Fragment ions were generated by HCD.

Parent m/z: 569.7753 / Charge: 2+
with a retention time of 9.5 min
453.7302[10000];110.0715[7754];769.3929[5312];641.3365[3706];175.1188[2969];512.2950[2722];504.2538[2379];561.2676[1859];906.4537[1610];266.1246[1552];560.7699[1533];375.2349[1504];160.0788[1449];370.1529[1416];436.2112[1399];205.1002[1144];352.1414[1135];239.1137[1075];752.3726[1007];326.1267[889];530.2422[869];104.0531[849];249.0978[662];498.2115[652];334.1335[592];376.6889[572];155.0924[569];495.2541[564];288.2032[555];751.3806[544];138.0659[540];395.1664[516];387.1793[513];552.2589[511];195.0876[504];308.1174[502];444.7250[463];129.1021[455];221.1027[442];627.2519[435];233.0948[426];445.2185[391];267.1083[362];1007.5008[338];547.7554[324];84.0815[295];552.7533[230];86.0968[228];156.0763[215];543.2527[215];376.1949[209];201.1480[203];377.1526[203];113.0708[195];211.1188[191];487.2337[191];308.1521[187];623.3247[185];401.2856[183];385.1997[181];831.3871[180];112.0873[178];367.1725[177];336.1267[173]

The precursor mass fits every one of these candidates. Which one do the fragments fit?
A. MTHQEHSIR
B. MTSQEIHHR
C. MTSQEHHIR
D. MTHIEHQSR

A

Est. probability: 0.99
What each peak is: 86.0968: immonium L/I, 104.0531: immonium M, 110.0715: immonium H, 112.0873: immonium R-NH3, 175.1188: y1+, 205.1002: a2+, 211.1188: internal TH-CO, 221.1027: internal TH-H2O, 233.0948: b2+, 239.1137: internal TH, 249.0978: internal EH-H2O, 266.1246: internal HQ, 267.1083: internal EH, 288.2032: y2+, 352.1414: b3-H2O+, 367.1725: internal THQ, 370.1529: b3+, 375.2349: y3+, 376.1949: y6-H2O++, 376.6889: y6-NH3++, 385.1997: y6++, 395.1664: internal HQE, 444.7250: y7-H2O++, 445.2185: y7-NH3++, 453.7302: y7++, 495.2541: y8-H2O++, 498.2115: b4+, 504.2538: y8++, 512.2950: y4+, 560.7699: prec-H2O++, 561.2676: prec-NH3++, 623.3247: y5-H2O+, 627.2519: b5+, 641.3365: y5+, 751.3806: y6-H2O+, 752.3726: y6-NH3+, 769.3929: y6+, 906.4537: y7+, 1007.5008: y8+